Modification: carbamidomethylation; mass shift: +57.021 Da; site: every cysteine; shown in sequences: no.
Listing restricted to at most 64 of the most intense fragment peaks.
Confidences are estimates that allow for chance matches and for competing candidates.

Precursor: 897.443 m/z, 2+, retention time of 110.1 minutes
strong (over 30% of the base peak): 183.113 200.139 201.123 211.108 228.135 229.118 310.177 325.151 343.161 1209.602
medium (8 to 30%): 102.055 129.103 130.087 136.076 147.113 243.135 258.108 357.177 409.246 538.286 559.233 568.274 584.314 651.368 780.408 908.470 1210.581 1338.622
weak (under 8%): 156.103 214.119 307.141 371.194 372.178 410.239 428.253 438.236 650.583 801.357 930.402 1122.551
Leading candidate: EVNLESDVQEIEVYK
Assignment confidence: secure
Lower-ranked matches: n/a
Backbone bonds with an ion: 12 of 14
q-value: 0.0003
Protein match: Plasminogen (PLG, P80009)
Organism: Canis lupus
Precursor neutral mass: 1792.871 Da
Stretches of unproven order: E1-V2, D7-V8
Peak labels: 102.055 -> a1, 129.103 -> y1-H2O, 130.087 -> y1-NH3, 136.076 -> Imm-Y, 147.113 -> y1, 200.139 -> internal NL-CO, 201.123 -> a2, 211.108 -> b2-H2O, 214.119 -> internal VN, 228.135 -> internal NL, 229.118 -> b2, 243.135 -> internal LE, 258.108 -> internal QE, 310.177 -> y2, 325.151 -> b3-H2O, 343.161 -> b3, 357.177 -> internal NLE, 371.194 -> internal QEI, 372.178 -> internal EIE, 409.246 -> y3, 438.236 -> b4-H2O, 538.286 -> y4, 651.368 -> y5, 780.408 -> y6, 908.470 -> y7, 1122.551 -> y9, 1209.602 -> y10, 1338.622 -> y11

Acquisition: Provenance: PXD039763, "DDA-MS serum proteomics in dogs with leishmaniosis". Sample source (organism): Canis lupus familiaris. Conditions of this sample: material: serum; extract: SCX elution 100 mM NH4HCO3. The protease used was trypsin. These spectra were measured on Q Exactive.